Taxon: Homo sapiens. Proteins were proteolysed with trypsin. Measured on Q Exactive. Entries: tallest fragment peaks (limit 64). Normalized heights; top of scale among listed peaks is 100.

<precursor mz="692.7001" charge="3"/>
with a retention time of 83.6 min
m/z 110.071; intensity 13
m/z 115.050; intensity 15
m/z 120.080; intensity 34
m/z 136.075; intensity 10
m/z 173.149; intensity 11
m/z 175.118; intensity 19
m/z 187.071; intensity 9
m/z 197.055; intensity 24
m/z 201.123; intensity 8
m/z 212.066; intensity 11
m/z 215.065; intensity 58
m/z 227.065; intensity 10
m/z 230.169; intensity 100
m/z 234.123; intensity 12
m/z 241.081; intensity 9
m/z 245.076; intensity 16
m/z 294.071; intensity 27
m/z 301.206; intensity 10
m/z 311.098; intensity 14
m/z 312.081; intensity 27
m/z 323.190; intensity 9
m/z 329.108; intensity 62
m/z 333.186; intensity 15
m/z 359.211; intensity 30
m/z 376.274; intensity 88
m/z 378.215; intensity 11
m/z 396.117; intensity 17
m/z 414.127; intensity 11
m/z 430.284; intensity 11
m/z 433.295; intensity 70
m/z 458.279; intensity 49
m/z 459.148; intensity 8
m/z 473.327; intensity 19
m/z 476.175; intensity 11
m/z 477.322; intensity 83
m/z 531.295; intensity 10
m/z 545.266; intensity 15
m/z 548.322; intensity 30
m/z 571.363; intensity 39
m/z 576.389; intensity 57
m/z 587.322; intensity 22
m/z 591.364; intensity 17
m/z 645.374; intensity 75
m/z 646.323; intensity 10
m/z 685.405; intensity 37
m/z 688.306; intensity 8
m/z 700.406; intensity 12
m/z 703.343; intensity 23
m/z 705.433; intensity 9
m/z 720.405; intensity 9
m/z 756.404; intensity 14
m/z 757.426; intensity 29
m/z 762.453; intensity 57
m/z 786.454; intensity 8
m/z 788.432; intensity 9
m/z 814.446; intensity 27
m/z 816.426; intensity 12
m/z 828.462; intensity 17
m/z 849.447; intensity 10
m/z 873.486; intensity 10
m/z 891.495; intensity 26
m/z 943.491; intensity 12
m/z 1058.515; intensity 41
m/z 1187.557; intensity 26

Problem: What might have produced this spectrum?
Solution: (tmt)-VEQ(deam)LGAEGNVEESQK(tmt)
Assignment confidence: 0.98

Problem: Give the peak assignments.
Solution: cleaved tag at 230.17, y1 at 376.27, a2 at 430.28, b2 at 458.28, b3 at 587.32, y3 at 591.36, b4 at 700.41, y4 at 720.41, b5 at 757.43, b6 at 828.46, y5 at 849.45

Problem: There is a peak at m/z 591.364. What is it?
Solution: The peak at m/z 591.364 is the ion y3, which here means the last 3 residues (SQK), charge 1+.

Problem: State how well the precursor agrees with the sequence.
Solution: m/z calculated: 692.7002. Resulting error: -0.2 ppm.

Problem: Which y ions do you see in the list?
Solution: y1, y3, y4 and y5.